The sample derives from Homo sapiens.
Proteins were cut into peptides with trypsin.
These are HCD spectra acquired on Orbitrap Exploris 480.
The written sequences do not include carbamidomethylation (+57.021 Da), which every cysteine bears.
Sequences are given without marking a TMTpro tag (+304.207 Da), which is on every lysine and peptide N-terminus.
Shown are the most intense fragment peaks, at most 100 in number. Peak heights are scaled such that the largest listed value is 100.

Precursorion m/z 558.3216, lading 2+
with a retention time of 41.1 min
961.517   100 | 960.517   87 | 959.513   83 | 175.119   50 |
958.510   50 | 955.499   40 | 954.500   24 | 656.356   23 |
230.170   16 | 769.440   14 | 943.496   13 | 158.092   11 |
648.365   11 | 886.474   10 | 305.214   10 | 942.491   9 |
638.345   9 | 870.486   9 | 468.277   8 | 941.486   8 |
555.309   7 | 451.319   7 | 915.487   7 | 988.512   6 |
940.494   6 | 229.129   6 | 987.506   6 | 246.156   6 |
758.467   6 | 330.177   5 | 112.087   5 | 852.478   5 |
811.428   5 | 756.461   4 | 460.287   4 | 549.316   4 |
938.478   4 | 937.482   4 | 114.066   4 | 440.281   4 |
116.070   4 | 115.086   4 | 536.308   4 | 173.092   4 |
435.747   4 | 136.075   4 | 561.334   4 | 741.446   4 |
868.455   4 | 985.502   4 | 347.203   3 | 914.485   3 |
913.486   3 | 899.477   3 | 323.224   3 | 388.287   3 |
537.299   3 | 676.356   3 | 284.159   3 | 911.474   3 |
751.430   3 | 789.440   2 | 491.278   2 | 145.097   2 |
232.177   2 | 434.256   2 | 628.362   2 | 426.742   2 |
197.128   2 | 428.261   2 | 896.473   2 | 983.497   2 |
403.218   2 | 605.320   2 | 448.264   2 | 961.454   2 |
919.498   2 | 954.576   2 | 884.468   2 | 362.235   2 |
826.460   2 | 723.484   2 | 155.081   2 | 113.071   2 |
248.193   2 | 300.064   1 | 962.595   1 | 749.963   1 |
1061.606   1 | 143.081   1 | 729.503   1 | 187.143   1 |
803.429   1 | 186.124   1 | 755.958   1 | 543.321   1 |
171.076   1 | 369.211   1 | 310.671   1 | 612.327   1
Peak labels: [(175.119, "y1 +R"), (246.156, "y2 +A"), (347.203, "y3 +T"), (460.287, "y4 +L"), (561.334, "y5 +T"), (648.365, "y6 +S"), (468.277, "b1 +Y"), (555.309, "b2 +S"), (656.356, "b3 +T"), (769.440, "b4 +L"), (870.486, "b5 +T"), (158.092, "y1-NH3"), (229.129, "y2-NH3"), (330.177, "y3-NH3"), (543.321, "y5-H2O"), (537.299, "b2-H2O"), (638.345, "b3-H2O"), (751.430, "b4-H2O"), (852.478, "b5-H2O"), (440.281, "a1"), (628.362, "a3"), (741.446, "a4"), (549.316, "parent-H2O(2+)"), (403.218, "int. STLT"), (112.087, "immonium R-NH3"), (136.075, "immonium Y"), (305.214, "whole tag")]
First choice: YSTLTAR (0.99)
Mods: only the fixed ones
Formula: C43[13C]7H83N11[15N]2O15
Monoisotopic mass: 1114.6307 Da
Precursor mass error: -1.9 ppm
Intensity explained: 26%
Bonds covered: 6 of 6
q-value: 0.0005
Neutral mass: 1114.629 Da